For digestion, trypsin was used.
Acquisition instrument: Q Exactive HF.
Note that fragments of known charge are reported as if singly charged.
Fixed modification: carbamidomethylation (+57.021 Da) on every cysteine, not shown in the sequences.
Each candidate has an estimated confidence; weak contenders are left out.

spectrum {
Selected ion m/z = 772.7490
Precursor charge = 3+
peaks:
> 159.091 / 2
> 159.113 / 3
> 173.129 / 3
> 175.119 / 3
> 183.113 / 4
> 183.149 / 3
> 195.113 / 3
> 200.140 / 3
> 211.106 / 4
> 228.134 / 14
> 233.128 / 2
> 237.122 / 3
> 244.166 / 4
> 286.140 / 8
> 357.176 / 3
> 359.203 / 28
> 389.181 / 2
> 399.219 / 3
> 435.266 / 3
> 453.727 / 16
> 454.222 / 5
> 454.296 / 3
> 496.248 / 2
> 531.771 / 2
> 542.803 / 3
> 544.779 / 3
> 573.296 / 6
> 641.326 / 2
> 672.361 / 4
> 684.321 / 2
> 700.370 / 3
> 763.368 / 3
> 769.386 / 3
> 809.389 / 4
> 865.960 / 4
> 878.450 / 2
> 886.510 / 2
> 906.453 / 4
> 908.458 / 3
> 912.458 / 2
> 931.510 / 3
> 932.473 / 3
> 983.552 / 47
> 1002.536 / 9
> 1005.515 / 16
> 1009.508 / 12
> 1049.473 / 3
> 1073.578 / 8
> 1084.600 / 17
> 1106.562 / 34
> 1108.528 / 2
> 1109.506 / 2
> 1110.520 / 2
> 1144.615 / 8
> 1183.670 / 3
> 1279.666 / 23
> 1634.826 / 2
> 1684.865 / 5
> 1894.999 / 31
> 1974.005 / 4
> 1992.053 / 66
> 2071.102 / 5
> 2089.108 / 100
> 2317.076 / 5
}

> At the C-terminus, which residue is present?
Arginine (R)

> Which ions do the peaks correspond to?
y1 (175.119), int(PP) (195.113), a2 (200.140), b2-17 (211.106), b2 (228.134), y3 (359.203), y10^2 (542.803), y5 (573.296), y6 (672.361), y9 (983.552), y10 (1084.600), y11 (1183.670), y16 (1684.865), y18 (1894.999), y19 (1992.053), y20-18 (2071.102), y20 (2089.108)

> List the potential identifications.
LNPPPIGGSYHVTPITVVDPSR
Confidence in the match: almost certain